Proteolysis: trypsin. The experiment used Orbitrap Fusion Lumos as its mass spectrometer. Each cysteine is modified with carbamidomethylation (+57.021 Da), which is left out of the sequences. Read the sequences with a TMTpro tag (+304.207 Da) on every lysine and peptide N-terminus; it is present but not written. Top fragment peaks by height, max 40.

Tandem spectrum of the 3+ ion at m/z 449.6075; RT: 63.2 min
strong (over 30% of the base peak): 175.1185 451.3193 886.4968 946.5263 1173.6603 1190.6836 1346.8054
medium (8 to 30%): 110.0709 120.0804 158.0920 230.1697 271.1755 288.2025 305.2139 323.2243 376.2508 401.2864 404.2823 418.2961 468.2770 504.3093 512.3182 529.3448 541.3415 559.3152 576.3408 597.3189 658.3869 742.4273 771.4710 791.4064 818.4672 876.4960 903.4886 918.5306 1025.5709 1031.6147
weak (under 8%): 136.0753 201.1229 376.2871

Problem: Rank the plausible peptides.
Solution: RDIEQIIR [0.99]

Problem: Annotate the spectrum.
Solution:
- y1-NH3, 158.09
- y1, 175.12
- y2-NH3, 271.18
- y2, 288.20
- intact tag, 305.21
- y3, 401.29
- y4-NH3, 512.32
- y4, 529.34
- b2-NH3, 559.32
- b2, 576.34
- y5, 658.39
- y6, 771.47
- b4, 818.47
- y7, 886.50
- a5, 918.53
- b5, 946.53
- p, 1346.81